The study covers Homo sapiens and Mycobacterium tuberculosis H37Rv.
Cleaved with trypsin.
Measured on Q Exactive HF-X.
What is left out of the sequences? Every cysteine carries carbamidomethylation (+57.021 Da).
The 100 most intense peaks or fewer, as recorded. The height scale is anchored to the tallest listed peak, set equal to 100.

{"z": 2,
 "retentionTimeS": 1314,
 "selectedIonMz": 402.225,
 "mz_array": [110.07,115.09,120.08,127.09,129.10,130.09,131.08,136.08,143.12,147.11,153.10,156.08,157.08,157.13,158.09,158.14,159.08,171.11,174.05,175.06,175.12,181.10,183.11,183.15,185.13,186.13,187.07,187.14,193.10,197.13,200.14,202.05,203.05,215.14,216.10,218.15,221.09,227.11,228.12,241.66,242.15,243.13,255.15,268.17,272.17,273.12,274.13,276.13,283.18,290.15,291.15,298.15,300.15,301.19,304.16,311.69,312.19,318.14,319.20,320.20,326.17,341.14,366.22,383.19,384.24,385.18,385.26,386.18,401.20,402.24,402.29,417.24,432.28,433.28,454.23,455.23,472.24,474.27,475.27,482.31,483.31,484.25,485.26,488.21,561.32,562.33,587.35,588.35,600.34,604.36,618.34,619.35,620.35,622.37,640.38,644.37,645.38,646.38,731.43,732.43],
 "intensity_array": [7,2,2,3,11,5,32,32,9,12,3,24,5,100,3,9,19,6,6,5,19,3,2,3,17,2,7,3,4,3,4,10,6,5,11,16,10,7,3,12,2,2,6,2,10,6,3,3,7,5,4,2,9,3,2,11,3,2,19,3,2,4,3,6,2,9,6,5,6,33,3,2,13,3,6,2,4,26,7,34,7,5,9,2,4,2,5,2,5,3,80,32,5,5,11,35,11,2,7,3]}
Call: YGTPLPR
Match probability: 95%
Other candidates: none
Chemical formula: C37H58N10O10 | Share of listed intensity explained: 19% | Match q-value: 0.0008 | Taxon: Mycobacterium tuberculosis | Observed mass: 802.435 Da | Termini: one end was not made by the enzyme
Identified fragments: [(482.31, "y4"), (136.08, "imm. Y"), (175.12, "y1"), (241.66, "y4^2"), (311.69, "y6-H2O^2"), (640.38, "y6"), (272.17, "y2"), (221.09, "b2"), (483.31, "y4 isotope"), (283.18, "y5-H2O^2"), (385.26, "y3"), (255.15, "y2-NH3"), (622.37, "y6-H2O"), (193.10, "a2"), (158.09, "y1-NH3"), (312.19, "y6-H2O^2 isotope")]